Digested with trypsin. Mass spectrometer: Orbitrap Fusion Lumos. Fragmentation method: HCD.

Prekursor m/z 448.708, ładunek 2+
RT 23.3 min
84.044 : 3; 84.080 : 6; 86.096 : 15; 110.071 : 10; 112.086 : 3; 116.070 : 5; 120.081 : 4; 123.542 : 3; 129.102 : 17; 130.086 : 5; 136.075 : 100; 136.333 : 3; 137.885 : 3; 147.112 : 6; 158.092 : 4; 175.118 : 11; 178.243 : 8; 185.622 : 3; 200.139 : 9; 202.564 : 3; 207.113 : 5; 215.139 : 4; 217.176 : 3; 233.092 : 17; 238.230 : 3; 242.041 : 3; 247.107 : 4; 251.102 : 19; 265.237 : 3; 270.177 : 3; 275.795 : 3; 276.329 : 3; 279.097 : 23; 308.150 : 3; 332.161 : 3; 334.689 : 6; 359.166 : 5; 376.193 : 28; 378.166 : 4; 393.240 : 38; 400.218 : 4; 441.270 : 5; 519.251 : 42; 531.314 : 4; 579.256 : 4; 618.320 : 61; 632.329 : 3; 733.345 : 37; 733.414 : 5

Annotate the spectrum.
* 112.09 = imm. R-17
* 136.08 = imm. Y
* 158.09 = y1-17
* 175.12 = y1
* 251.10 = a2
* 279.10 = b2
* 359.17 = y3-17
* 376.19 = y3
* 378.17 = b3
* 519.25 = y4
* 618.32 = y5
* 733.35 = y6

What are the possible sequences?
YDVE[+14.0157]SNR - high, 90%

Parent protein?
Lipoprotein (CLI71_09805, A0A2A6ECF2), residues 135 to 141.

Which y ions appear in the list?
y1, y3, y4, y5 and y6.

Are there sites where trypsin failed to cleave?
None were missed.